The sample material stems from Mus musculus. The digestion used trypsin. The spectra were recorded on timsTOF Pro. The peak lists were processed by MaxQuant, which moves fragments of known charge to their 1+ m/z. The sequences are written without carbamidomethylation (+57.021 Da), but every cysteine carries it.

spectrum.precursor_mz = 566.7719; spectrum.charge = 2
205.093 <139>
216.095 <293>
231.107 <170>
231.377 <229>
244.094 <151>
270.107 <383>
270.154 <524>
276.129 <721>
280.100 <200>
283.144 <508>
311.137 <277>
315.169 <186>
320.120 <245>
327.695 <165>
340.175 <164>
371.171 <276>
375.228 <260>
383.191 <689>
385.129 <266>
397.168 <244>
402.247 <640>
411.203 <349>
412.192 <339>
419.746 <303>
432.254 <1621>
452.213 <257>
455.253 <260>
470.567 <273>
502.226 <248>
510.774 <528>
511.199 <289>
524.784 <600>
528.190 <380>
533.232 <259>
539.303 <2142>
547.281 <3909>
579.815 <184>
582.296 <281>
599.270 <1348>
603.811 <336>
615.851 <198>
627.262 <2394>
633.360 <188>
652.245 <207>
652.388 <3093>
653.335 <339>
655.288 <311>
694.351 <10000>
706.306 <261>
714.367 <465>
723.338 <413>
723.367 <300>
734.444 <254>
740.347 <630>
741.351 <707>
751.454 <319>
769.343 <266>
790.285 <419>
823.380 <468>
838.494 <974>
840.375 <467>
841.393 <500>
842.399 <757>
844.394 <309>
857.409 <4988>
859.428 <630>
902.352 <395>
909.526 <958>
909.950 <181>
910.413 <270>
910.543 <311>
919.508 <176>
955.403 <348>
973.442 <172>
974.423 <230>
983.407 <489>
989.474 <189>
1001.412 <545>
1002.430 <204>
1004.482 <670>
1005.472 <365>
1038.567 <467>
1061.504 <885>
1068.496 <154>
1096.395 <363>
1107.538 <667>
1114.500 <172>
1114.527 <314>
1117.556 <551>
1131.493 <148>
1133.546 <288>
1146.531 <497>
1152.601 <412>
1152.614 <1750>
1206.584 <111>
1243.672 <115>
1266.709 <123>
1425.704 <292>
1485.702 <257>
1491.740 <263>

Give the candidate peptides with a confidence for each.
* AGFYFDGISR 0.99

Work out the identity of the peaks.
320.120 -> int. FDG; 375.228 -> y3; 432.254 -> y4; 547.281 -> y5; 694.351 -> y6; 840.375 -> y7-NH3; 857.409 -> y7; 1004.482 -> y8; 1061.504 -> y9

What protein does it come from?
Fibulin-1 (Fbln1, Q08879), residues 388 to 397.

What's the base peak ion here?
The peak at m/z 694.351 belongs to y6, i.e. the last 6 residues (FDGISR), charge 1+.

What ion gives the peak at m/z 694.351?
For m/z 694.351, the assignment is y6: the last 6 residues (FDGISR), charge 1+.

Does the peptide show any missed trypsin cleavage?
None present.